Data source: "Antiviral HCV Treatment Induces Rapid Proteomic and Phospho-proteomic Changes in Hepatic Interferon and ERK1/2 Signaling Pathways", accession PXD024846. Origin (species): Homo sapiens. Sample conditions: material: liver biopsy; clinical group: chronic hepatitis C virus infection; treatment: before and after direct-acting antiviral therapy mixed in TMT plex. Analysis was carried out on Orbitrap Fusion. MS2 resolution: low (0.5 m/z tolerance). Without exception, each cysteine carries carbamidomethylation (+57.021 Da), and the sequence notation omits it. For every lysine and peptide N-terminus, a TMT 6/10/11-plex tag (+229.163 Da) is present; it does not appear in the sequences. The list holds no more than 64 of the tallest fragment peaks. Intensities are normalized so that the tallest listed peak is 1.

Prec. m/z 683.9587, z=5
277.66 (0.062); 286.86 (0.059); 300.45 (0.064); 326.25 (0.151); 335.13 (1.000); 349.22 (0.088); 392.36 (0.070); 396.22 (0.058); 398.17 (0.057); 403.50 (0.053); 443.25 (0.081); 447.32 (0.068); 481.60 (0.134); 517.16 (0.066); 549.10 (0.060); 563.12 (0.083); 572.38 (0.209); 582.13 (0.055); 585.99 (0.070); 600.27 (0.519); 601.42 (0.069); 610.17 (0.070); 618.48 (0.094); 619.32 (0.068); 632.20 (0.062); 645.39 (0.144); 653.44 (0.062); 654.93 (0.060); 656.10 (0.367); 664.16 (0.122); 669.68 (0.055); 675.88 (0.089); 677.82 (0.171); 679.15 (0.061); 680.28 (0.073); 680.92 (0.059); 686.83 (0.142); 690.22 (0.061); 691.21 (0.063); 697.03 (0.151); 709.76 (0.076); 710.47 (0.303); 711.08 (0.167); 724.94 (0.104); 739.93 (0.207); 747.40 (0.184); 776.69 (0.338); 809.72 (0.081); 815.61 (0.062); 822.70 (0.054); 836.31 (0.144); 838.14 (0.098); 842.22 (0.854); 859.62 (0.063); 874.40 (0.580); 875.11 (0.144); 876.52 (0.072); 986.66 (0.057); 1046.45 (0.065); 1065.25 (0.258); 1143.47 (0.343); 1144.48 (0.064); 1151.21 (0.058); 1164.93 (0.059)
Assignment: ASET(ph)PPPVAQPKPEAPHPGLETTLQER
Conf.: more likely than not
Other contenders: AS(ph)ETPPPVAQPKPEAPHPGLETTLQER (less likely)
These differ only in where the modification sits.
From protein: Coiled-coil and C2 domain-containing protein 1A (CC2D1A, Q6P1N0) | Protein positions: 117-143
Peak assignments, assuming the first:
277.66 (0.062) = ?; 286.86 (0.059) = ?; 300.45 (0.064) = ?; 326.25 (0.151) = ?; 335.13 (1.000) = ?; 349.22 (0.088) = ?; 392.36 (0.070) = ?; 396.22 (0.058) = ?; 398.17 (0.057) = ?; 403.50 (0.053) = ?; 443.25 (0.081) = ?; 447.32 (0.068) = ?; 481.60 (0.134) = ?; 517.16 (0.066) = b3; 549.10 (0.060) = ?; 563.12 (0.083) = ?; 572.38 (0.209) = y10 2+; 582.13 (0.055) = ?; 585.99 (0.070) = ?; 600.27 (0.519) = b4-H3PO4; 601.42 (0.069) = b4-H3PO4 isotope; 610.17 (0.070) = ?; 618.48 (0.094) = ?; 619.32 (0.068) = ?; 632.20 (0.062) = ?; 645.39 (0.144) = ?; 653.44 (0.062) = ?; 654.93 (0.060) = ?; 656.10 (0.367) = ?; 664.16 (0.122) = ?; 669.68 (0.055) = ?; 675.88 (0.089) = ?; 677.82 (0.171) = ?; 679.15 (0.061) = ?; 680.28 (0.073) = ?; 680.92 (0.059) = ?; 686.83 (0.142) = ?; 690.22 (0.061) = ?; 691.21 (0.063) = ?; 697.03 (0.151) = ?; 709.76 (0.076) = ?; 710.47 (0.303) = y17 3+; 711.08 (0.167) = ?; 724.94 (0.104) = y13 2+; 739.93 (0.207) = ?; 747.40 (0.184) = y6; 776.69 (0.338) = y19 3+; 809.72 (0.081) = ?; 815.61 (0.062) = ?; 822.70 (0.054) = b12-H3PO4 2+; 836.31 (0.144) = ?; 838.14 (0.098) = y15 2+; 842.22 (0.854) = y21 3+; 859.62 (0.063) = ?; 874.40 (0.580) = b6-H2O or y22 3+; 875.11 (0.144) = ?; 876.52 (0.072) = y7; 986.66 (0.057) = ?; 1046.45 (0.065) = y9; 1065.25 (0.258) = y17 2+; 1143.47 (0.343) = y10; 1144.48 (0.064) = y10 isotope; 1151.21 (0.058) = ?; 1164.93 (0.059) = ?